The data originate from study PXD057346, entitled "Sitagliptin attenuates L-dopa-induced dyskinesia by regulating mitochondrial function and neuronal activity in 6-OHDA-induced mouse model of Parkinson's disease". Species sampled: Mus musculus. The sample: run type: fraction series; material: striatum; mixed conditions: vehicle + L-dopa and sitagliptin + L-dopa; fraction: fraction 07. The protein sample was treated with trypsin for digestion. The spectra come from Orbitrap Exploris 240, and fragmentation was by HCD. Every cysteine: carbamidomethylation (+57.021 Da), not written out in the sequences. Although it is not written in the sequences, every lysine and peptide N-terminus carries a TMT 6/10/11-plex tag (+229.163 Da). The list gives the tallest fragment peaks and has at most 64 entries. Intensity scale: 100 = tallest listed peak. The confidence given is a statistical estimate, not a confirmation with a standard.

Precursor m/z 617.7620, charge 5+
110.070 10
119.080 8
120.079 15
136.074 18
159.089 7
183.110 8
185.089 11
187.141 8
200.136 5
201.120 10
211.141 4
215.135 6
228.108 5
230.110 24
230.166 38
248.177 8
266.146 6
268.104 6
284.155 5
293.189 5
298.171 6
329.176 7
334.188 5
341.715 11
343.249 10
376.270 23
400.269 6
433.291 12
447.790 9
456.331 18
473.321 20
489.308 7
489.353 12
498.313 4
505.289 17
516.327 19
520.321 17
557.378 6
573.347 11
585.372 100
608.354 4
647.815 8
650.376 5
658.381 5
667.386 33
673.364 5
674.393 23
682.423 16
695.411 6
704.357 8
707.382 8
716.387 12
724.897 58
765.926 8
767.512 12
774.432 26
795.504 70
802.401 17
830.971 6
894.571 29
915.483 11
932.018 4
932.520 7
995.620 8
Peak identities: y1 376.270 | y2 433.291 | y3 520.321 | y5 674.393 | y6²⁺ 516.327 | y7²⁺ 573.347 | y9²⁺ 667.386 | y10²⁺ 724.897 | y11²⁺ 774.432 | y12²⁺ 830.971 | y14²⁺ 932.018 | b1 343.249 | b2 456.331 | b3 585.372 | b4 682.423 | b5 795.504 | b6 894.571 | b7 995.620 | y8-NH3²⁺ 608.354 | y9-H2O²⁺ 658.381 | y10-NH3²⁺ 716.387 | a3 557.378 | a5 767.512 | int VT-H2O 183.110 | int PS 185.089 | int TL-CO 187.141 | int VT 201.120 | int PL 211.141 | int TL 215.135 | int TQ 230.110 | int VTQ 329.176 | tag ion 230.166 | y14²⁺ iso1 932.520
Proposed sequence: LLEPLVTQVTTLVN(+0.98)TSNKGPSGK (probable, 95%)
PTMs: deamidation on N14
Formula: C129[13C]12H241N30[15N]3O42
Calculated monoisotopic mass: 3083.8051 Da
Intensity explained: 70%
Bonds covered: 18 of 22
Protein's organism: Mus musculus
Observed mass: 3083.774 Da
Stretches of unproven order: Q8-V9, T15-S16, G19-P20